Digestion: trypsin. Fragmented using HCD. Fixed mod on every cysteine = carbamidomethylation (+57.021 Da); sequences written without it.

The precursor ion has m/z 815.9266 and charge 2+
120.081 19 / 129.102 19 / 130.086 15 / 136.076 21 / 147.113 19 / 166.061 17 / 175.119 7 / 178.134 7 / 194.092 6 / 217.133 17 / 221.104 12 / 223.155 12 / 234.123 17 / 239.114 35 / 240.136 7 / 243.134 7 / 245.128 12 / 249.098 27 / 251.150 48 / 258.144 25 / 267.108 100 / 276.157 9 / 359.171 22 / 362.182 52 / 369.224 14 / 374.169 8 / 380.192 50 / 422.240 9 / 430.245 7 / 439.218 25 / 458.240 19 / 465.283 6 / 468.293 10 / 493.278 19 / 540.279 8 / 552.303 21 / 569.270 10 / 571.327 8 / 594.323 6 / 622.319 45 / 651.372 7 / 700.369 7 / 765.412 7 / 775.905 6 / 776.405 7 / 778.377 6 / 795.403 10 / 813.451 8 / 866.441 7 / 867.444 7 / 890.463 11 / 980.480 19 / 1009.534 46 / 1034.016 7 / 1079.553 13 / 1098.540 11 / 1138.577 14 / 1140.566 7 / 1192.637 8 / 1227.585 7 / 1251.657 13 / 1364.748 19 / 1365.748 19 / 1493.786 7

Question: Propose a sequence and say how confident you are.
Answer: HELLQ[Deamidated]PFNVLYEK
Confidence in the match: 0.99
Close rivals: none in contention

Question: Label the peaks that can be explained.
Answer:
147.11	y_1
276.16	y_2
439.22	y_3
552.30	y_4
651.37	y_5
765.41	y_6
1009.53	y_8
1138.58	y_9
1251.66	y_10
1364.75	y_11
1493.79	y_12
267.11	b_2
380.19	b_3
493.28	b_4
622.32	b_5
866.44	b_7
980.48	b_8
1079.55	b_9
540.28	b_9²⁺
1192.64	b_10
129.10	y_1-H2O
130.09	y_1-NH3
258.14	y_2-H2O
249.10	b_2-H2O
362.18	b_3-H2O
239.11	a_2
465.28	a_4
594.32	a_5
217.13	int PF-CO
243.13	int EL
245.13	int PF
359.17	int PFN
374.17	int Q[Deamidated]PF
458.24	int PFNV
571.33	int PFNVL
120.08	imm(F)
136.08	imm(Y)
867.44	b_7+i
1365.75	y_11+i

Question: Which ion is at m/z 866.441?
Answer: The m/z 866.441 peak is b_7, meaning the first 7 residues (HELLQPF), charge 1+.

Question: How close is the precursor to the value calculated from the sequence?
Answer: By calculation the m/z is 815.9274, which means an error of -1.0 ppm.

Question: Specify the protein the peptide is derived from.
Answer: Proliferation-associated protein 2G4 (PA2G4, Q9UQ80), residues 299 to 311.

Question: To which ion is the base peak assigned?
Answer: The peak at m/z 267.108 belongs to b_2, i.e. the first 2 residues (HE), charge 1+.